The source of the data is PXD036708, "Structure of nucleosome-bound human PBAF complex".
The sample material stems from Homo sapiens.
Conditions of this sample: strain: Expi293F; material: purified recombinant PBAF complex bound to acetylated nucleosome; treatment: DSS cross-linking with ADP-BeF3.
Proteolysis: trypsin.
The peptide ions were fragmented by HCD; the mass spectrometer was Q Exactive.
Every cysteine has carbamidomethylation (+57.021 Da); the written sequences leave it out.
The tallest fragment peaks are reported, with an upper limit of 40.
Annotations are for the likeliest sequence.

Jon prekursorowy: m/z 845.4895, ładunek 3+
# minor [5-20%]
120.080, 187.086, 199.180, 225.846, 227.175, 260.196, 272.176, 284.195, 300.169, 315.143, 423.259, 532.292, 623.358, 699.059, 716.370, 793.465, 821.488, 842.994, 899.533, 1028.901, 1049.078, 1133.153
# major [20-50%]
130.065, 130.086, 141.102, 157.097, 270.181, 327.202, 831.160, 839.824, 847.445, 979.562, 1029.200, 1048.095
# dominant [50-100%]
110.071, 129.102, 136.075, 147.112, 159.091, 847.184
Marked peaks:
- 110.071: imm H
- 129.102: a1
- 130.086: y1-NH3
- 136.075: imm Y
- 147.112: y1
- 157.097: b1
- 159.091: imm W
- 199.180: internal II-CO
- 227.175: internal II
- 260.196: y2
- 270.181: b2
- 272.176: internal LW-CO
- 284.195: internal LGI
- 300.169: internal LW
- 315.143: internal WQ
- 327.202: b3
- 423.259: y3
- 793.465: y20(3+)
- 842.994: b15(2+)
- 899.533: b16(2+)
- 979.562: y16(2+)
- 1048.095: y17(2+)
- 1133.153: y19(2+)
Top hit: [+43.0058]-LLGIHTQTRPVIIQALWQYIK (good, 90%)
Modified residues: carbamylation on the N-terminus
Chemical formula: C119H192N32O29
Precursor mass error: -2.6 ppm
Share of listed intensity explained: 65%
Bond coverage: 10 of 20
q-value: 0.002
From protein: SWI/SNF-related matrix-associated actin-dependent regulator of chromatin subfamily D member 1 (SMARCD1, Q96GM5)
Location: 304-324
Taxon: Homo sapiens
Observed mass: 2533.447 Da
Residues whose order the peaks leave open: T6-A15, W17-Q18